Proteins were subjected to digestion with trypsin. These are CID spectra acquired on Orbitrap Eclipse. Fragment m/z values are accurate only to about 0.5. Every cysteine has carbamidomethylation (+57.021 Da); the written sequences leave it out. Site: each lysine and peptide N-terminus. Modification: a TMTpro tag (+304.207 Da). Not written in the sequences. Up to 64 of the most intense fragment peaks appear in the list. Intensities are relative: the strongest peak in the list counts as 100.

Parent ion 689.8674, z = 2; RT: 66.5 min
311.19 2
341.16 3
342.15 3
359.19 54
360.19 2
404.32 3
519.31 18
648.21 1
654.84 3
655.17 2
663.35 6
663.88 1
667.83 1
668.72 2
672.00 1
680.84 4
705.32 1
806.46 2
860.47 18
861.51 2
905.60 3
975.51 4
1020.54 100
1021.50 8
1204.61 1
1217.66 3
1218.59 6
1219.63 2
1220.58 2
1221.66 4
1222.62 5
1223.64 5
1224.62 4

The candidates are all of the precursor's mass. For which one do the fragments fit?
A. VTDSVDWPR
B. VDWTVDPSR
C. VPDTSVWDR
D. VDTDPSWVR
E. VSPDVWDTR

VDWTVDPSR, option B. b and y ions with a match: 5 for A, 10 for B, 3 for C, 5 for D and 3 for E.

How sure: secure, 99%
Annotation: y3-H2O 341.16, y3 359.19, y3 iso1 360.19, b1 404.32, b2 519.31, p-H2O++ 680.84, b4 806.46, y7 860.47, y7 iso1 861.51, b5 905.60, y8 975.51, b6 1020.54, b6 iso1 1021.50, b8 1204.61